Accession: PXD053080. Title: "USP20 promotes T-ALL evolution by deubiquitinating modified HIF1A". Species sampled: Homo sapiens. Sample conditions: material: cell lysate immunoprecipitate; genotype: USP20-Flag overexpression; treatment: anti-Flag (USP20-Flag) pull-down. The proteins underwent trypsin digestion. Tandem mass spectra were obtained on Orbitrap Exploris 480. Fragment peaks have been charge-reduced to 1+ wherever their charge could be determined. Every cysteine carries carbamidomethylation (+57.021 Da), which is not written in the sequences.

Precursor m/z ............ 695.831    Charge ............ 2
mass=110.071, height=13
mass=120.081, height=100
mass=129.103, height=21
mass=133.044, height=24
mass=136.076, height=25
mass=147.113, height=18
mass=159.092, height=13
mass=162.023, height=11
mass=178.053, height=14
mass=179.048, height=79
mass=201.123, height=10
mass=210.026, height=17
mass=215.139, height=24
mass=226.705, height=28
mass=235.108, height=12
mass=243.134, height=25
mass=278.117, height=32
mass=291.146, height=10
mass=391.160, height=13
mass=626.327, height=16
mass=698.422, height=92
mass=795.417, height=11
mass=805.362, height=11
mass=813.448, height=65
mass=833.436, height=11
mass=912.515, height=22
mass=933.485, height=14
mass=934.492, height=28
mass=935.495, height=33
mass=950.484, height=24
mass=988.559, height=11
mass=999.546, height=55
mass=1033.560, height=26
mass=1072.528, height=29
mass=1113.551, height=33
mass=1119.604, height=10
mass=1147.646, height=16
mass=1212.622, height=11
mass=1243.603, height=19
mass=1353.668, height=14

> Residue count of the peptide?
Residue count: 13.

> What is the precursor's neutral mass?
The calculation (m/z − 1.00728) × 2 returns 1389.647 Da.

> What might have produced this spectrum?
FGGGPAVNHLYVC
Estimated confidence: very strong

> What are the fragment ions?
y1: 179.048
y2: 278.117
y6: 805.362
y9: 1072.528
y12: 1243.603
b10: 950.484
b11: 1113.551
b12: 1212.622
imm. H: 110.071
imm. F: 120.081
imm. C(cam): 133.044
imm. Y: 136.076

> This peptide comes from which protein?
Ubiquitin carboxyl-terminal hydrolase 20 (USP20, Q9Y2K6), residues 768 to 780.

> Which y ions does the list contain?
y1, y2, y6, y9 and y12.